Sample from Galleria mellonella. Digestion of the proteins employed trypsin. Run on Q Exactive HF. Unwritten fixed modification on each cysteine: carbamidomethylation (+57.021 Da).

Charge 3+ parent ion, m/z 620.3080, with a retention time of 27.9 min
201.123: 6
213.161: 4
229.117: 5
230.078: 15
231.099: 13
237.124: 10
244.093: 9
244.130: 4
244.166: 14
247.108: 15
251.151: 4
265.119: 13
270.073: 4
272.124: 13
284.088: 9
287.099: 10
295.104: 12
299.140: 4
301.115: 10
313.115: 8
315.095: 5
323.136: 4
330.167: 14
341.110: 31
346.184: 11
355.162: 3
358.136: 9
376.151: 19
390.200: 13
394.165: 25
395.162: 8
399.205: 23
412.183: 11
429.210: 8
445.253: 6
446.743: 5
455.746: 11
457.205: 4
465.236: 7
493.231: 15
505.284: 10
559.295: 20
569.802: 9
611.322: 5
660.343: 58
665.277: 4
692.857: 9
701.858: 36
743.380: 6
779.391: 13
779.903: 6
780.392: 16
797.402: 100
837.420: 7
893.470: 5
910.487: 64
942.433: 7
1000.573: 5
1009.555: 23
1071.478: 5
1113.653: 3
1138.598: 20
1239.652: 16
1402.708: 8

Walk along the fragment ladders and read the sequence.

At charge 3+, a precursor m/z of 620.3080 gives a neutral mass of 1857.902 Da.

Reading from the C-terminal end, the y series starts at water plus a proton (19.018):
y? 346.184: +327.166 = a gap of unknown composition
y? 445.253: +99.069 = V
y? 559.295: +114.042 = N
y? 660.343: +101.048 = T
y? 797.402: +137.059 = H
y? 910.487: +113.085 = L/I
y? 1009.555: +99.068 = V
y? 1138.598: +129.043 = E
y? 1239.652: +101.054 = T
y? 1402.708: +163.056 = Y
Gap between the last y ion and the whole peptide (MH+): 456.20 = a gap of unknown composition

Starting from a proton (1.007), the b series reads from the N-terminus:
b? 301.115: +300.108 = possibly H + Y, or N + W (order not shown)
b? 358.136: +57.021 = G
b? 457.205: +99.069 = V

These singly charged ions give only part of the sequence: {300.108}GVYTEVLHTNV{327.166}. I and L are not distinguished.

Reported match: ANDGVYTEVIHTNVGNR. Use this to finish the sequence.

The gap of 300.108 is AND, calculated 300.107.
The gap of 327.166 is GNR, calculated 327.166.
The whole peptide comes to 1857.897 Da, against 1857.902 measured.

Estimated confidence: 99%
Identified fragments:
346.184,y3 +GNR
445.253,y4 +V
559.295,y5 +N
660.343,y6 +T
797.402,y7 +H
399.205,y7^2
910.487,y8 +I
455.746,y8^2
1009.555,y9 +V
505.284,y9^2
1138.598,y10 +E
569.802,y10^2
1239.652,y11 +T
1402.708,y12 +Y
701.858,y12^2
779.903,y14^2 +GV
837.420,y15^2 +D
301.115,b3 +AND
358.136,b4 +G
457.205,b5 +V
779.391,y7-H2O
390.200,y7-H2O^2
446.743,y8-H2O^2
611.322,y11-H2O^2
692.857,y12-H2O^2
284.088,b3-NH3
341.110,b4-NH3
429.210,a5
201.123,internal EV-CO
213.161,internal VI
229.117,internal EV
230.078,internal ND
231.099,internal TE
237.124,internal YT-CO
247.108,internal YT-H2O
251.151,internal IH
265.119,internal YT
272.124,internal DGV
287.099,internal NDG
330.167,internal TEV
493.231,internal VYTE